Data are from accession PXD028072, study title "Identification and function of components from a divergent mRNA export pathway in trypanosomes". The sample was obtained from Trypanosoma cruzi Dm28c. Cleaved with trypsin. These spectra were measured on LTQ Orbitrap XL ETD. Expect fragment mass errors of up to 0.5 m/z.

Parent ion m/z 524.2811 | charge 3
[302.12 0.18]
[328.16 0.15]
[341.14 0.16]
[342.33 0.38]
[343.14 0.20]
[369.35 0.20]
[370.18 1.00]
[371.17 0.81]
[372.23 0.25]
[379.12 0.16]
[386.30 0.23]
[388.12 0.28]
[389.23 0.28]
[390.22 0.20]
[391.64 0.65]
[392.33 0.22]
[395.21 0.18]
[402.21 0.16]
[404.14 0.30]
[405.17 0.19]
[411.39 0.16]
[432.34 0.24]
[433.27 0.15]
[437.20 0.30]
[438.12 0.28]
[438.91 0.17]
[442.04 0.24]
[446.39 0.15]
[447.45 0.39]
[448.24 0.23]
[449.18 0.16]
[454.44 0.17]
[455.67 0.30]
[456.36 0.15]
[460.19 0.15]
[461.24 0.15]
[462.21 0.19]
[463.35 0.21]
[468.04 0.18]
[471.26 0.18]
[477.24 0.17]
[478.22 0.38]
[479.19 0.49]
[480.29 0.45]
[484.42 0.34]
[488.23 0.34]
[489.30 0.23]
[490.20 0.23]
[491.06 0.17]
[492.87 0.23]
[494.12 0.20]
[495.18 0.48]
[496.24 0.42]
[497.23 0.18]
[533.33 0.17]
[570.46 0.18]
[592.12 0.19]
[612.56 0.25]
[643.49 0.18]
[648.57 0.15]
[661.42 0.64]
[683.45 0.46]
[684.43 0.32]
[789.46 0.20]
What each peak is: 432.34 y4 | 533.33 y5 | 661.42 y7 | 789.46 y8 | 395.21 y8^2 | 683.45 b7 | 342.33 b7^2 | 391.64 b8^2 | 455.67 b9^2 | 484.42 b10^2 | 570.46 b12^2
ID: RADVGIAVQGATDAAR
Estimated probability: 99%
Mods: none; Chemical formula: C64H111N23O23; Monoisotopic mass: 1569.8223 Da; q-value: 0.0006; Measured neutral mass: 1569.821 Da; Order not fixed by the main ion series: R1-A7, D13-R16